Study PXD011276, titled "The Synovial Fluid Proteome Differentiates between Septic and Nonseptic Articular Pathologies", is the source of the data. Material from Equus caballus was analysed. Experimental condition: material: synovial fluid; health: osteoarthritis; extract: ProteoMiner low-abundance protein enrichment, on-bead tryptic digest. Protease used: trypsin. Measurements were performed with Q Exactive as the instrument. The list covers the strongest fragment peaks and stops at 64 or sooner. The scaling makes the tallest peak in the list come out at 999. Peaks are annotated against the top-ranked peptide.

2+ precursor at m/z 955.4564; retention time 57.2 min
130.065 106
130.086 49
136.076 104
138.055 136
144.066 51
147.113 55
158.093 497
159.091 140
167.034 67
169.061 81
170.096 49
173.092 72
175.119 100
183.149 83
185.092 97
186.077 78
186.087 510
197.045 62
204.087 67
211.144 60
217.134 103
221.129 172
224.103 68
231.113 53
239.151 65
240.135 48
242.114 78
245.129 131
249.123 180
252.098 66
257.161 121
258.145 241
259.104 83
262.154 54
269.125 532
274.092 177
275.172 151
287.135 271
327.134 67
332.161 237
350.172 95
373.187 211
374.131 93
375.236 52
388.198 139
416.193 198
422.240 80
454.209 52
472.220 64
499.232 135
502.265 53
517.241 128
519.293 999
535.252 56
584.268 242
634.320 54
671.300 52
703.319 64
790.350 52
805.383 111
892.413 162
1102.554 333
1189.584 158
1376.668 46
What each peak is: {"y1+ +K": 147.113, "y2+ +Q": 275.172, "y3+ +F": 422.240, "y4+ +P": 519.293, "y5+ +D": 634.320, "y7+ +GN": 805.383, "y8+ +S": 892.413, "y10+ +PL": 1102.554, "y11+ +S": 1189.584, "b2+ +[Carbamidomethyl]-GA": 186.087, "b3+ +T": 287.135, "b5+ +FT": 535.252, "y1-NH3+": 130.086, "y2-H2O+": 257.161, "y2-NH3+": 258.145, "y4-NH3+": 502.265, "b3-H2O+": 269.125, "b4-H2O+": 416.193, "b5-H2O+": 517.241, "b6-H2O+": 703.319, "b7-H2O+": 790.350, "a2+": 158.093, "internal AT": 173.092, "internal PL-CO": 183.149, "internal SP": 185.092, "internal PL": 211.144, "internal PF-CO": 217.134, "internal TF-CO": 221.129, "internal TF-H2O": 231.113, "internal PF": 245.129, "internal TF": 249.123, "internal SGN": 259.104, "internal TFT-H2O": 332.161, "internal TFT": 350.172, "internal PFQ": 373.187, "internal SGND": 374.131, "internal TWSP": 472.220, "internal PLSGND": 584.268, "imm. W": 159.091}
Peptide: [Carbamidomethyl]-GATFTWSPLSGNDPFQK [likely]
Precursor neutral mass: 1908.898 Da